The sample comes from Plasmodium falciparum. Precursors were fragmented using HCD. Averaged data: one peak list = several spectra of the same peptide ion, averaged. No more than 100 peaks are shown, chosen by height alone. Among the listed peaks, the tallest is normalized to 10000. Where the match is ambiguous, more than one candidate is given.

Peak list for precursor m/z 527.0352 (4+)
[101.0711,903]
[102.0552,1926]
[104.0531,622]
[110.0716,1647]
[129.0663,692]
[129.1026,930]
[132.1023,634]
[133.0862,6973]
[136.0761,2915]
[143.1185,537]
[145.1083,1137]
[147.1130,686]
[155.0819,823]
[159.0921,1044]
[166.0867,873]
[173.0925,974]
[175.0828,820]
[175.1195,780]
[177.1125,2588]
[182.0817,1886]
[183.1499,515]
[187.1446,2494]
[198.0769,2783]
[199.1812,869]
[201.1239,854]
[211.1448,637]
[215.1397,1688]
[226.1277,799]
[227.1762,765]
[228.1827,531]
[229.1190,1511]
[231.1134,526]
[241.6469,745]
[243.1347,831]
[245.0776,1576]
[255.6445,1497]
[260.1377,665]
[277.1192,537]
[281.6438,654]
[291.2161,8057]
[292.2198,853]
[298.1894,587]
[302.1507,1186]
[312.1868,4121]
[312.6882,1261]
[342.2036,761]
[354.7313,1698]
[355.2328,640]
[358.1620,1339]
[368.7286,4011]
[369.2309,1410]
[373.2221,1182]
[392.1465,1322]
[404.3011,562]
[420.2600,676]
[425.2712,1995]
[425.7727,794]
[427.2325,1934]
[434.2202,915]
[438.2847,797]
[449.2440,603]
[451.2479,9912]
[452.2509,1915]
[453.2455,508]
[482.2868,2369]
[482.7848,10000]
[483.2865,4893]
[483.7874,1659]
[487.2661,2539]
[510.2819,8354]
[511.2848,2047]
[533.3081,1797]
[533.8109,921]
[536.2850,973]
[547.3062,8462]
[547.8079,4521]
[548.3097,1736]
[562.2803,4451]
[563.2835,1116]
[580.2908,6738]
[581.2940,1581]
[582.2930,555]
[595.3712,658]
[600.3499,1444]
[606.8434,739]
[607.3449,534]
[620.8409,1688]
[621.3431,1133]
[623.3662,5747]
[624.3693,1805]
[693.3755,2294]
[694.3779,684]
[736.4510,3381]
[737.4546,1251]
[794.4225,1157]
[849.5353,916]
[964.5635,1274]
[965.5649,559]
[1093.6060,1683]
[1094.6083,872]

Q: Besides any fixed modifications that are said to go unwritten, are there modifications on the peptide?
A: Modified: yes (an iTRAQ 4-plex tag on the N-terminus, carbamidomethylation on C14 and an iTRAQ 4-plex tag on K15).

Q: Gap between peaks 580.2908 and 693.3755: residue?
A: For a gap of 113.0847, the match is leucine or isoleucine (L/I), with residue mass 113.0841.

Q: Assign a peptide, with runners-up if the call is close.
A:
1. (+144.10)-DLHIILDEFATLEC(+57.02)K(+144.10) 99%

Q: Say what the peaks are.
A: y1 (291.2161), y2 (451.2479), y2²⁺ (226.1277), y3 (580.2908), y4 (693.3755), y5 (794.4225), b1 (260.1377), b2 (373.2221), b3 (510.2819), b3²⁺ (255.6445), b4 (623.3662), b4²⁺ (312.1868), b5 (736.4510), b5²⁺ (368.7286), b6 (849.5353), b6²⁺ (425.2712), b7 (964.5635), b7²⁺ (482.7848), b8 (1093.6060), b8²⁺ (547.3062), b9²⁺ (620.8409), y2-NH3 (434.2202), y3-H2O (562.2803), y3-H2O²⁺ (281.6438), a3 (482.2868), a4 (595.3712), internal AT-H2O (155.0819), internal AT (173.0925), internal TL-CO (187.1446), internal II-CO (199.1812), internal LD-CO (201.1239), internal TL (215.1397), internal II (227.1762), internal LD (229.1190), internal LE (243.1347), internal DE (245.0776), internal EF (277.1192), internal ILD (342.2036), internal LDE (358.1620), internal DEF (392.1465), immonium E (102.0552), immonium H (110.0716), intact tag (145.1083), y1 isotope (292.2198), b4²⁺ isotope (312.6882), b5²⁺ isotope (369.2309), b6²⁺ isotope (425.7727), y2 isotope (452.2509), b7²⁺ isotope (483.2865), b7²⁺ 2nd isotope (483.7874), b3 isotope (511.2848), b8²⁺ isotope (547.8079), b8²⁺ 2nd isotope (548.3097), y3-H2O isotope (563.2835), y3 isotope (581.2940), y3 2nd isotope (582.2930), b9²⁺ isotope (621.3431), b4 isotope (624.3693), y4 isotope (694.3779), b5 isotope (737.4546), b7 isotope (965.5649), b8 isotope (1094.6083)

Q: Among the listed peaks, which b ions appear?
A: b1, b2, b3, b4, b5, b6, b7, b8 and b9.